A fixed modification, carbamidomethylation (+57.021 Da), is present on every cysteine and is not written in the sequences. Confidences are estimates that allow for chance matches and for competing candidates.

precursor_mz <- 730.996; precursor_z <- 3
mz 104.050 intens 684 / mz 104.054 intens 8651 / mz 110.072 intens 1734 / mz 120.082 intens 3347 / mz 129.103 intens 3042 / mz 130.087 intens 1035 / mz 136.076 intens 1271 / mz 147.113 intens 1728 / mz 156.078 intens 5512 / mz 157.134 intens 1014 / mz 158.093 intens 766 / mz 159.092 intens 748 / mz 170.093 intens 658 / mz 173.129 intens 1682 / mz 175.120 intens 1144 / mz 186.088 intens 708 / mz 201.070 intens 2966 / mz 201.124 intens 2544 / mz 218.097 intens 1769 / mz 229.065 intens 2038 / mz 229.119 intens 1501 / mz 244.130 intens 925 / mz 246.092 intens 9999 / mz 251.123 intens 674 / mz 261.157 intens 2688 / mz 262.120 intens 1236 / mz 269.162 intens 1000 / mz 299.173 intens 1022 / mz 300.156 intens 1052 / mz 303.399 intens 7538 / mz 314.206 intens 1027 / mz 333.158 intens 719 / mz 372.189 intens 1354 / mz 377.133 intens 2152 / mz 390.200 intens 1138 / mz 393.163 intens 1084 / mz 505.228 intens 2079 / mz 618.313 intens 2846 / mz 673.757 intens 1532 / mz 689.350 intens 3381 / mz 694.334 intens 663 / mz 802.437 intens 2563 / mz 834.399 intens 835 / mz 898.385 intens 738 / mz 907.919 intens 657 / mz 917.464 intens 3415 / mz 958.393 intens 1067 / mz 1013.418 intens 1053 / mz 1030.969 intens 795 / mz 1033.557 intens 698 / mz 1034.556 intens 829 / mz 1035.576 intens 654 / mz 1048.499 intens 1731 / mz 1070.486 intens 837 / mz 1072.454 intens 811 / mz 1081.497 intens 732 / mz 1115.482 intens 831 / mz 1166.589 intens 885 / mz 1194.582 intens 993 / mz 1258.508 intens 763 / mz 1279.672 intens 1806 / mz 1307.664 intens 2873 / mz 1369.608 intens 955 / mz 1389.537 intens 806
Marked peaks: no assignments
Best hit: no reliable match
Neutral mass: 2189.966 Da

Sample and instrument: The sample analysed here came from Drosophila melanogaster. The peptides come from proteins digested with trypsin. Fragmentation | HCD.